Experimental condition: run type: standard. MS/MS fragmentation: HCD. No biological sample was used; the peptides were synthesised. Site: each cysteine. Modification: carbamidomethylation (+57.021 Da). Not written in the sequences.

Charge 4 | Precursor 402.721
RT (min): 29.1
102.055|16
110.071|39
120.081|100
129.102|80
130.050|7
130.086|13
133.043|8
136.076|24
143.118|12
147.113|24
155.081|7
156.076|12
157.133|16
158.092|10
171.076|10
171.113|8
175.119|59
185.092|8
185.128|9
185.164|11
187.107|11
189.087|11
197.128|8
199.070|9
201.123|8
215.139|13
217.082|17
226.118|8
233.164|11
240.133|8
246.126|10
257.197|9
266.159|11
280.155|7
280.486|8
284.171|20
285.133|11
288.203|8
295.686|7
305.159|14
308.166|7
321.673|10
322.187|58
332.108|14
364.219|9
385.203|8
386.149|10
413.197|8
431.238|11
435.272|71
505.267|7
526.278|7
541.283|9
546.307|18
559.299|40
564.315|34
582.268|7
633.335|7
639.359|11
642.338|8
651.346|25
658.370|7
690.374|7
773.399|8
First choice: KKPGACITTSELFR
Probability correct: 99%
Close rivals: nothing close
Modifications: only the fixed ones
Elemental formula: C70H118N20O21S
Monoisotopic mass: 1606.8501 Da
Backbone bonds with an ion: 7 of 13
Observed mass: 1606.855 Da
Order not shown by the fragments: P3-C6, I7-T9
Fragment assignments: 175.119 [y1+], 322.187 [y2+], 435.272 [y3+], 564.315 [y4+], 651.346 [y5+], 257.197 [b2+], 129.102 [b2++], 642.338 [b6+], 321.673 [b6++], 158.092 [y1-NH3+], 305.159 [y2-NH3+], 546.307 [y4-H2O+], 633.335 [y5-H2O+], 155.081 [int PG], 171.076 [int TS-H2O], 189.087 [int TS], 197.128 [int IT-H2O], 199.070 [int SE-H2O], 215.139 [int IT], 217.082 [int SE], 226.118 [int PGA], 386.149 [int PGAC], 102.055 [E immonium], 120.081 [F immonium], 133.043 [C(cam) immonium]